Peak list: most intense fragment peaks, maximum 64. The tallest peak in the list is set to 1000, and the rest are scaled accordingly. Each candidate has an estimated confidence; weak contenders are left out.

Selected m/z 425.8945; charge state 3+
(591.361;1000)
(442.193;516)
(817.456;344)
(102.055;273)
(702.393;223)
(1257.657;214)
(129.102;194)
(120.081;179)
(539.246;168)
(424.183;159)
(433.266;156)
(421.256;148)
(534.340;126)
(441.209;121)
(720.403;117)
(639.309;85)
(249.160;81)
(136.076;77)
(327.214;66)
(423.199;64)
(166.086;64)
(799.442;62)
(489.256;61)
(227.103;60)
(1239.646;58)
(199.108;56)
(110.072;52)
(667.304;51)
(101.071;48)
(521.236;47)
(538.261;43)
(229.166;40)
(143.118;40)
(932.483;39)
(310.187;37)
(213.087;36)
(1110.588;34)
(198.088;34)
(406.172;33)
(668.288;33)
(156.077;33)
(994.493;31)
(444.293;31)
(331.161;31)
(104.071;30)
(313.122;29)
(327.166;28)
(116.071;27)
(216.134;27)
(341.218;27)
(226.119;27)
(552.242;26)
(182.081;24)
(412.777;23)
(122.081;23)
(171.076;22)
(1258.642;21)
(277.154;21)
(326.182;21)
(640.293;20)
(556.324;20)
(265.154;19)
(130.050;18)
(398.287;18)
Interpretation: QSKDPEGLRVF
Confidence: 99%
Modified residues: none; Calculated mass: 1274.6619 Da; Precursor mass error: -0.2 ppm; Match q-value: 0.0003; Neutral mass: 1274.662 Da
Fragment ions:
(591.361;1000) "y5"
(442.193;516) "b4-NH3"
(817.456;344) "y7"
(102.055;273) "imm. E"
(702.393;223) "y6-H2O"
(1257.657;214) "none"
(129.102;194) "none"
(120.081;179) "imm. F"
(539.246;168) "b5-NH3"
(424.183;159) "none"
(433.266;156) "none"
(421.256;148) "y3"
(534.340;126) "y4"
(441.209;121) "b4-H2O"
(720.403;117) "y6"
(639.309;85) "none"
(249.160;81) "none"
(136.076;77) "none"
(327.214;66) "int(GLR)"
(423.199;64) "none"
(166.086;64) "y1"
(799.442;62) "y7-H2O"
(489.256;61) "none"
(227.103;60) "int(PE)"
(1239.646;58) "none"
(199.108;56) "int(PE-CO)"
(110.072;52) "none"
(667.304;51) "b6-H2O"
(101.071;48) "a1"
(521.236;47) "none"
(538.261;43) "b5-H2O"
(229.166;40) "none"
(143.118;40) "none"
(932.483;39) "y8"
(310.187;37) "none"
(213.087;36) "int(DP)"
(1110.588;34) "b10"
(198.088;34) "b2-H2O"
(406.172;33) "none"
(668.288;33) "b6-NH3"
(156.077;33) "none"
(994.493;31) "b9-NH3"
(444.293;31) "none"
(331.161;31) "int(SKD)"
(104.071;30) "none"
(313.122;29) "none"
(327.166;28) "b3-NH3"
(116.071;27) "none"
(216.134;27) "int(SK)"
(341.218;27) "none"
(226.119;27) "none"
(552.242;26) "none"
(182.081;24) "none"
(412.777;23) "none"
(122.081;23) "none"
(171.076;22) "none"
(1258.642;21) "none"
(277.154;21) "none"
(326.182;21) "b3-H2O"
(640.293;20) "none"
(556.324;20) "none"
(265.154;19) "y2"
(130.050;18) "none"
(398.287;18) "none"

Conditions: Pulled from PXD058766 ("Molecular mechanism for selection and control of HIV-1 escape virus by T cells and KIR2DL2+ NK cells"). Species listed for the study: Homo sapiens and Human immunodeficiency virus 1. Sample conditions: strain: CD4.221-C*12:02; material: B lymphoblastoid cells; treatment: HIV-1 NL4-3 PolV472A infection; genotype: virus Pol V472A mutant; time: 3 days post infection; extract: HLA class I peptides (W6/32 immunoprecipitation); fraction: even fraction pool. The peptides went into the measurement without being digested by a protease. The mass spectrometer used for acquisition was Q Exactive HF.